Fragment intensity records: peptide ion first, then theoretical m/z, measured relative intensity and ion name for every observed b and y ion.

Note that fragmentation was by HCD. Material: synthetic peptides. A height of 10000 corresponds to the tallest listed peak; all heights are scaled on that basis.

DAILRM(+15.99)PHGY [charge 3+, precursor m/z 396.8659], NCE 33
889.435, 269 y7
776.351, 369 y6
620.250, 300 y5
537.282, 1041 y9(2+)
501.763, 5942 y8(2+)
473.214, 883 y4
445.221, 10000 y7(2+)
388.679, 1644 y6(2+)
376.162, 2214 y3
300.155, 306 b3
239.103, 3860 y2
187.071, 3601 b2
182.081, 4934 y1

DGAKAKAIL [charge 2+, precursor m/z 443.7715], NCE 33
771.509, 309 y8
755.441, 2578 b8
714.487, 582 y7
643.450, 1537 y6
642.357, 10000 b7
571.320, 3882 b6
515.355, 2712 y5
443.225, 4231 b5
386.258, 6191 y8(2+)
378.224, 9902 b8(2+)
372.188, 2197 b4
357.747, 1490 y7(2+)
322.229, 1268 y6(2+)
321.682, 4558 b7(2+)
316.223, 199 y3
286.164, 353 b6(2+)
245.186, 4585 y2
244.093, 1340 b3
173.056, 4524 b2
132.102, 8179 y1

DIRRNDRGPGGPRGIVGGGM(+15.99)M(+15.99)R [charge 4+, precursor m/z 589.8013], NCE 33
770.390, 953 b6
715.853, 562 y15(2+)
687.342, 237 y14(2+)
679.017, 406 b20(3+)
655.363, 1043 b5
646.334, 250 b12(2+)
640.254, 417 y6
630.005, 644 b19(3+)
610.998, 237 b18(3+)
581.795, 1151 y11(2+)
572.984, 218 b16(3+)
569.297, 10000 b10(2+)
567.947, 850 y17(3+)
540.786, 3308 b9(2+)
539.961, 313 b15(3+)
529.605, 1093 y16(3+)
502.266, 363 b14(3+)
483.259, 856 b13(3+)
463.749, 693 b7(2+)
385.699, 1530 b6(2+)
385.219, 332 b3
328.185, 292 b5(2+)
175.119, 1099 y1

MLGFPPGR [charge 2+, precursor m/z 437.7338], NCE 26
743.420, 1375 y7
630.336, 10000 y6
573.314, 755 y5
546.274, 52 b5
449.222, 461 b4
426.246, 8530 y4
372.214, 252 y7(2+)
329.193, 334 y3
302.153, 2411 b3
287.161, 226 y5(2+)
245.132, 3108 b2
213.627, 584 y4(2+)
175.119, 299 y1

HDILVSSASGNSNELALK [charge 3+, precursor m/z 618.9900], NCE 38
1032.532, 1743 y10
945.500, 3059 y9
910.463, 541 b9
888.479, 2432 y8
823.431, 438 b8
774.436, 4773 y7
687.404, 3516 y6
578.330, 555 b5
573.361, 2136 y5
479.261, 1500 b4
444.318, 5342 y4
366.177, 2330 b3
331.234, 7959 y3
260.197, 6221 y2
253.093, 3037 b2
240.134, 1360 b4(2+)
147.113, 10000 y1
127.050, 945 b2(2+)

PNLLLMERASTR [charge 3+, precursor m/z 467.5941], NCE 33
652.361, 10000 y11(2+)
595.340, 6157 y10(2+)
590.337, 77 y5
538.798, 4692 y9(2+)
484.273, 75 b8(2+)
482.256, 5420 y8(2+)
438.271, 118 b4
434.236, 289 y4
425.714, 1525 y7(2+)
363.199, 206 y3
360.193, 262 y6(2+)
325.187, 989 b3
295.672, 569 y5(2+)
212.103, 3047 b2
175.119, 837 y1

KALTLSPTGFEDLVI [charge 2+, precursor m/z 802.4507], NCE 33
1472.800, 149 b14
1373.731, 3284 b13
1260.647, 10000 b12
1145.620, 1021 b11
1016.578, 2040 b10
990.514, 169 y9
869.509, 2891 b9
812.488, 1769 b8
711.440, 333 b7
687.369, 429 b13(2+)
630.827, 2441 b12(2+)
614.387, 4106 b6
573.314, 807 b11(2+)
527.355, 3918 b5
508.792, 629 b10(2+)
435.258, 201 b9(2+)
414.271, 934 b4
313.223, 1405 b3
231.170, 3008 y2
200.139, 163 b2
132.102, 653 y1

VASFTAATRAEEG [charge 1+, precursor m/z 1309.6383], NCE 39
905.484, 8296 b9
804.385, 6353 y8
662.310, 4731 y6
561.263, 7212 y5
506.261, 5020 b5
258.145, 7202 b3
171.113, 10000 b2

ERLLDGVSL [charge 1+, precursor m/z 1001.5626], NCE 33
872.520, 1091 y8
870.468, 834 b8
783.436, 349 b7
684.367, 253 b6
627.346, 10000 b5
512.319, 538 b4
399.235, 384 b3
286.151, 734 b2
219.134, 155 y2

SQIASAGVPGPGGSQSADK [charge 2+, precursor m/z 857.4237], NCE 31
1385.666, 508 y16
1314.628, 668 y15
1227.596, 454 y14
1156.559, 923 y13
1099.538, 198 y12
1000.469, 10000 y11
903.417, 516 y10
846.395, 836 y9
714.378, 721 b8
692.321, 122 y7
635.299, 194 y6
615.310, 848 b7
558.288, 260 b6
548.267, 134 y5
500.738, 206 y11(2+)
487.251, 175 b5
420.209, 252 y4
400.219, 685 b4
329.182, 1401 b3
262.140, 142 y2
216.098, 2489 b2
147.113, 141 y1